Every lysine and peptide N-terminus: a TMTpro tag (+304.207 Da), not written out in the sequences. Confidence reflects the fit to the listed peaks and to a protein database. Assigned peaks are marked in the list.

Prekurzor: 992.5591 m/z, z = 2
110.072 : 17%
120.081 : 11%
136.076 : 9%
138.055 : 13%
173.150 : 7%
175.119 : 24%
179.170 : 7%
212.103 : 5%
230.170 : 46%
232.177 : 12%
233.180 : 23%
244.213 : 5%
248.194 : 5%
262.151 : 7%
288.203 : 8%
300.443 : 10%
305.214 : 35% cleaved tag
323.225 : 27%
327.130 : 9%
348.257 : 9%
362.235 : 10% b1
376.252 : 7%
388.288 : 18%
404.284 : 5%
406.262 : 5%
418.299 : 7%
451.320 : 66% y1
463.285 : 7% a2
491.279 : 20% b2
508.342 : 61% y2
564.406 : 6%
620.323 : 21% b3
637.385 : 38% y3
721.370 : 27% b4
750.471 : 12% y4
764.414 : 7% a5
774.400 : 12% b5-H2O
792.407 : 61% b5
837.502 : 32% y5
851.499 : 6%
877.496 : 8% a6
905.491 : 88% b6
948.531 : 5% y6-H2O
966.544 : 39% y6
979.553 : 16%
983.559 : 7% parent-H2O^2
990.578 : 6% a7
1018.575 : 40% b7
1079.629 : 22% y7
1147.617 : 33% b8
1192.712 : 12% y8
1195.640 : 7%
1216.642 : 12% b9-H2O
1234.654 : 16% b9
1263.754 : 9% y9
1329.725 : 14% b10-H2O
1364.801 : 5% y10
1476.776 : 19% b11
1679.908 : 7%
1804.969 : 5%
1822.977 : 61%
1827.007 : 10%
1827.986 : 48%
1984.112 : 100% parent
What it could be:
1) GEETALIESIEGK - near certain, 99%
Chemical formula: C74[13C]14H148N16[15N]4O30 | Monoisotopic mass: 1983.1021 Da | Explained intensity: 65% | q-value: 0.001 | Source protein: NADH dehydrogenase [ubiquinone] flavoprotein 1, mitochondrial (NDUFV1, P49821) | Protein positions: 207-219 | Species: Homo sapiens | Measured neutral mass: 1983.104 Da | Specificity: one end was not made by the enzyme | Order not fixed by the main ion series: none

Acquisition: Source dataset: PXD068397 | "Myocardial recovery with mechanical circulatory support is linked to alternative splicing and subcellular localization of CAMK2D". organism=Homo sapiens. Proteins were cut into peptides with trypsin. Recorded on Q Exactive HF-X. Peaks come from MaxQuant's processed lists, in which most multiply charged fragments are given as 1+.